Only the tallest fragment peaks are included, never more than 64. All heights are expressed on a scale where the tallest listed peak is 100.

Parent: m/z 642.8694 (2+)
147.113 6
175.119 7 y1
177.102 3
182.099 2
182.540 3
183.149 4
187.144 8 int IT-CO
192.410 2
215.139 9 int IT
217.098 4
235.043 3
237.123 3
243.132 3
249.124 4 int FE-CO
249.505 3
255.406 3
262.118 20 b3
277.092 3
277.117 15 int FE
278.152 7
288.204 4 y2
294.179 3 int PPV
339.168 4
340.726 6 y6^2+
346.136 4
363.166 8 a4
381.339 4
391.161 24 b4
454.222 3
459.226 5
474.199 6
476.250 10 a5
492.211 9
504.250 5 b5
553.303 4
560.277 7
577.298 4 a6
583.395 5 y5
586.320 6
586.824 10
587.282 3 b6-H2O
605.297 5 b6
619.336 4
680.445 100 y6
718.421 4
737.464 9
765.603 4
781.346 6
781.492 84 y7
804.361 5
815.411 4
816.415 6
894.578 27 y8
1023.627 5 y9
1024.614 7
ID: GGFEITPPVVLR
P(correct): 99%
Modified residues: none | Chemical formula: C60H97N15O16 | Theoretical neutral mass: 1283.7238 Da | Error: +0.4 ppm | Matched intensity: 69% | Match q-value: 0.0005 | Protein: Nucleophosmin (NPM1, P06748) | Protein positions: 90-101 | Specificity: one end was not made by the enzyme

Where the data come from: Source species: Homo sapiens. Recorded for this sample: strain: HEK293T; material: cells (anti-FLAG pull-down from lysate); treatment: bait PAIP1-FLAG canonical (full-length). enzyme=trypsin. The instrument in this experiment was Q Exactive HF; ions were fragmented by HCD.